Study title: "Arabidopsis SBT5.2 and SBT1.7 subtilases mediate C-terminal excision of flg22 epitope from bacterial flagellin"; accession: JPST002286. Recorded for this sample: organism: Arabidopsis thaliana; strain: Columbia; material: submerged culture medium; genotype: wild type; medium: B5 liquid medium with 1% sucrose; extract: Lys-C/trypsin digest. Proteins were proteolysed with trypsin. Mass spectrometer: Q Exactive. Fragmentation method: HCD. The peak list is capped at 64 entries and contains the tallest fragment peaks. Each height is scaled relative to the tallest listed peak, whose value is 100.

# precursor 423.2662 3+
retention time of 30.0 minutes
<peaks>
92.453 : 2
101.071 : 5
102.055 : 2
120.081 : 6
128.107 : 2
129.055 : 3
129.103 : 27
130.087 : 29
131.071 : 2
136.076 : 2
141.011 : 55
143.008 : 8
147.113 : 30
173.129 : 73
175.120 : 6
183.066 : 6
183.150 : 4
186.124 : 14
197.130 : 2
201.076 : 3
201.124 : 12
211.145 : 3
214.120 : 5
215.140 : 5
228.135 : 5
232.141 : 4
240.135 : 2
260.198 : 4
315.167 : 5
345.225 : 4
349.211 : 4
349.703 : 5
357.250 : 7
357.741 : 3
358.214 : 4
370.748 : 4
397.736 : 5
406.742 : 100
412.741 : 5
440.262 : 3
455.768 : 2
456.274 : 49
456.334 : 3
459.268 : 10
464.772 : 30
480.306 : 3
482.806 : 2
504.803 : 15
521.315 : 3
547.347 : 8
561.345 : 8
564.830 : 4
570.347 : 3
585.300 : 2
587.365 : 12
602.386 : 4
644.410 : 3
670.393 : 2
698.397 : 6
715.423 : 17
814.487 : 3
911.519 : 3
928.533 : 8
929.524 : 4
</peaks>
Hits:
1. RRLALSDVPLK (90%)
Theoretical neutral mass: 1266.7772 Da
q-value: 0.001
Neutral mass: 1266.777 Da
Order taken from the database: R1-D7
Matched peaks: 147.113: y1, 260.198: y2, 357.250: y3, 406.742: b7^2, 456.274: b8^2, 504.803: b9^2, 561.345: b10^2, 129.103: y1-H2O, 130.087: y1-NH3, 547.347: y10-H2O^2, 480.306: b4-NH3, 397.736: b7-H2O^2